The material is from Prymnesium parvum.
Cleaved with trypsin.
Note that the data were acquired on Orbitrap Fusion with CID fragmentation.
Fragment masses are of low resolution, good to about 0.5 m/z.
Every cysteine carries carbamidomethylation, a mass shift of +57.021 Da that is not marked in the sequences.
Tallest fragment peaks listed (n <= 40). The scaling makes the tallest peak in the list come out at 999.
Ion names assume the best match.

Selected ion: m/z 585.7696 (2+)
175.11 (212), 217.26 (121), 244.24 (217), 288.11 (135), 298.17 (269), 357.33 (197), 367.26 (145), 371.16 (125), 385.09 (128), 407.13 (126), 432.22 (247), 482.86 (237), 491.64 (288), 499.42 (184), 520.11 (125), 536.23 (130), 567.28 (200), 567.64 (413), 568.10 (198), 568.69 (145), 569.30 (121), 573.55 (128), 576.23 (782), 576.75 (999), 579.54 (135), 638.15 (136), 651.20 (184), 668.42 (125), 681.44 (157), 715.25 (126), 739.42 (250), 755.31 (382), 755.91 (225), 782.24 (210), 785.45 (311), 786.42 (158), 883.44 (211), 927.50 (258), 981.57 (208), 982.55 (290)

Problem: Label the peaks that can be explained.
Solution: b4-H2O at 371.16 | y3 at 407.13 | y8(2+) at 491.64 | b5 at 520.11 | y4 at 536.23 | prec-H2O(2+) at 576.75 | y5 at 651.20 | y6 at 782.24 | y8 at 982.55

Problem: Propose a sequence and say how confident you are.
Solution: TSSLMDEIM[Oxidation]K (95%)

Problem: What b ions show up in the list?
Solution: b5.